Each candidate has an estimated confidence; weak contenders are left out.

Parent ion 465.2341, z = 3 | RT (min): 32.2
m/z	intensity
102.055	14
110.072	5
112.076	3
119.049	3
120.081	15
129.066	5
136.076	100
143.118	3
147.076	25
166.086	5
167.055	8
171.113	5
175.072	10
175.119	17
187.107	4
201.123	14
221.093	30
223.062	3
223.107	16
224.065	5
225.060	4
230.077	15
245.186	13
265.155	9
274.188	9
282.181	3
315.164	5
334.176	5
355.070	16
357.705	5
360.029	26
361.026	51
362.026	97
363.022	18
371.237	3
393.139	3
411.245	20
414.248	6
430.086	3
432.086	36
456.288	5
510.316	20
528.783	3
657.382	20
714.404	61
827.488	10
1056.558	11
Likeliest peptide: SSYGGDIGFVHVR
Certainty: 99%
Could also be: none
Error: +1.3 ppm; Matched intensity: 51%; Bond coverage: 9 of 12; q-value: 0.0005; Source protein: SnoaL-like domain-containing protein (AFUA_4G09280, Q4WPH5); Protein positions: 111-123; Cleavage: one end was not made by the enzyme; Order taken from the database: G4-D6
Fragment matches:
110.072  H immonium
120.081  F immonium
136.076  Y immonium
143.118  int(IG-CO)
147.076  a2
171.113  int(IG)
175.072  b2
175.119  y1
221.093  int(YG)
230.077  int(GGD)
274.188  y2
357.705  y6^2
393.139  int(YGGD)
411.245  y3
414.248  y7^2
510.316  y4
528.783  y10^2
657.382  y5
714.404  y6
827.488  y7
1056.558  y10

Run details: Proteins were cut into peptides with trypsin. Instrument for these spectra: Q Exactive.